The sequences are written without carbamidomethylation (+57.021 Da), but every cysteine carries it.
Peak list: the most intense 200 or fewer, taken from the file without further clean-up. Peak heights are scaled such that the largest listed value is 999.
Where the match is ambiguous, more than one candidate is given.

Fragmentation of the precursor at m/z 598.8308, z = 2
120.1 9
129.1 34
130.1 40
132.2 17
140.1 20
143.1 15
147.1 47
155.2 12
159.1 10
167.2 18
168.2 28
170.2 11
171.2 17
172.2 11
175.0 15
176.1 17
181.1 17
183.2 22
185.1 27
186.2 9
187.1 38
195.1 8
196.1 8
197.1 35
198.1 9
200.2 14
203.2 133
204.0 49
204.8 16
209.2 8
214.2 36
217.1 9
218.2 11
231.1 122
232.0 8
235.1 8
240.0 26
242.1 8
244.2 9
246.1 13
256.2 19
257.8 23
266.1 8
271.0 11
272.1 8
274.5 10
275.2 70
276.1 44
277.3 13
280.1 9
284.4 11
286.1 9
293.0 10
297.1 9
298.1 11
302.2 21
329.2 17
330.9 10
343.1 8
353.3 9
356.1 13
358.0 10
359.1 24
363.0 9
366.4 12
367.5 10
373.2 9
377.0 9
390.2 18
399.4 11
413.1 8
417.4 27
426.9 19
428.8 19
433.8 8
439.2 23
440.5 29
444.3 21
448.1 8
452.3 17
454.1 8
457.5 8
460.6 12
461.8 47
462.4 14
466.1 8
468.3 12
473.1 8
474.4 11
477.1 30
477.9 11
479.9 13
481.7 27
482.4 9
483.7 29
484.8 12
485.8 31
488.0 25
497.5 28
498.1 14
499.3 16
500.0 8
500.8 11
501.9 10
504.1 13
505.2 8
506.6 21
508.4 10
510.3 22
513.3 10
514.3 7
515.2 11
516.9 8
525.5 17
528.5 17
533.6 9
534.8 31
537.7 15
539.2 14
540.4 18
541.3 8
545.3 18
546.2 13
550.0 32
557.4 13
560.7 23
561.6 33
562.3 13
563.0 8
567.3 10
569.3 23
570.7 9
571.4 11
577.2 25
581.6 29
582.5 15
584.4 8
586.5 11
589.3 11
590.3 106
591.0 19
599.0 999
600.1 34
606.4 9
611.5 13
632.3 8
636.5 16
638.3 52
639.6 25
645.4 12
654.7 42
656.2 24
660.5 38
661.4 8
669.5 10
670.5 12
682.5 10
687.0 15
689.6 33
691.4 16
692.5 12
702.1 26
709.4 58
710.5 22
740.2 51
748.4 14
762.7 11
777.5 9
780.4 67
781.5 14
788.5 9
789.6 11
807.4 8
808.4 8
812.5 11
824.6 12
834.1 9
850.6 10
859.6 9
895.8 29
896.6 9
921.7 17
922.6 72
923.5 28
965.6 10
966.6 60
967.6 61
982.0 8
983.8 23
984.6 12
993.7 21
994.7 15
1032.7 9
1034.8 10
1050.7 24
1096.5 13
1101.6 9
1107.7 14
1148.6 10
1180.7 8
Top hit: GRPLHVFDAGK (prob. 0.99)
Modifications: none
Elemental formula: C54H85N17O14
Calculated mass: 1195.6462 Da
Mass error: +0.7 ppm
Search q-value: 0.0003
Source protein: Phenylalanine--tRNA ligase beta subunit (BK022_09890, A0A1S1P676)
Organism: Methylorubrum extorquens
Neutral mass: 1195.647 Da
Residues the ladder does not order: G1-R2, P3-V6
Assigned peaks: prec-H2O++ (590.3), b8 (922.6), y3 (275.2), y1 (147.1), b8++ (461.8), y1-NH3 (130.1), b6 (660.5), b2 (214.2), b2-NH3 (197.1), b8 13C (923.5), b9 (993.7), y4 (390.2), b9 13C (994.7), immonium F (120.1), b10-H2O (1032.7), y4-NH3 (373.2), b6 13C (661.4), b7 (807.4)

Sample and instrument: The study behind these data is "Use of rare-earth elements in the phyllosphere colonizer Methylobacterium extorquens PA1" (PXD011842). The sample was obtained from Methylorubrum extorquens PA1. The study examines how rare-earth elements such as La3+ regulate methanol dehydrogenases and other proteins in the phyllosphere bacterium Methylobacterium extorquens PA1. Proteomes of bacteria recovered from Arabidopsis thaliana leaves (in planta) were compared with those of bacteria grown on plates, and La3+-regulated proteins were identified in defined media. Protease: trypsin. Recorded with HCD fragmentation (instrument: Orbitrap Fusion). Fragment tolerance: 0.5 m/z.